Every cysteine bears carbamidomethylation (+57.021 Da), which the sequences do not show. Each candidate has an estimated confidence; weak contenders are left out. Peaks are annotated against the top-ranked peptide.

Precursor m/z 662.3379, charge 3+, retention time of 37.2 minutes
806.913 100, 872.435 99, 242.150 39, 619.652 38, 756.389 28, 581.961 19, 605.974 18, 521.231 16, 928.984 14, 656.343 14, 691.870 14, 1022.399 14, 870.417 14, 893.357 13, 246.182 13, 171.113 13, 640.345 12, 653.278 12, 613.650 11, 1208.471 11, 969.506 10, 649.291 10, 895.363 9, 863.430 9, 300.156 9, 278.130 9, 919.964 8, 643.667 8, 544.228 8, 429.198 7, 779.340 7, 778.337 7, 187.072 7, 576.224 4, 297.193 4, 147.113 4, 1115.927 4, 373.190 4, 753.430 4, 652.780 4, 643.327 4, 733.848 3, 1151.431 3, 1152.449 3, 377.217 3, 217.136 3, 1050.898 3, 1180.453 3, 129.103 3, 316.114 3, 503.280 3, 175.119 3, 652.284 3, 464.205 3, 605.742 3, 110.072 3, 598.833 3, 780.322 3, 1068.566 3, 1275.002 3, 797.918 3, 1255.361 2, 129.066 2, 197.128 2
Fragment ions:
  147.113 y1
  246.182 y2
  503.280 y4
  640.345 y5
  753.430 y6
  377.217 y6++
  969.506 y8
  1068.566 y9
  598.833 y10++
  656.343 y11++
  691.870 y12++
  756.389 y13++
  806.913 y14++
  872.435 y15++
  581.961 y15+++
  928.984 y16++
  619.652 y16+++
  129.066 b2
  242.150 b3
  373.190 b4
  870.417 b16++
  919.964 b17++
  129.103 y1-H2O
  797.918 y14-H2O++
  863.430 y15-H2O++
  187.072 internal AD
  316.114 internal EAD
  110.072 immonium H
Peptide matches:
1. GAIMTEADKVSELHQEVK: 99%
Elemental formula: C84H141N23O30S
Calculated monoisotopic mass: 1983.9935 Da
Precursor mass error: -0.8 ppm
Explained intensity: 66%
Cleavages seen: 14 of 17

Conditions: Species: Homo sapiens. How were the ions fragmented? By HCD.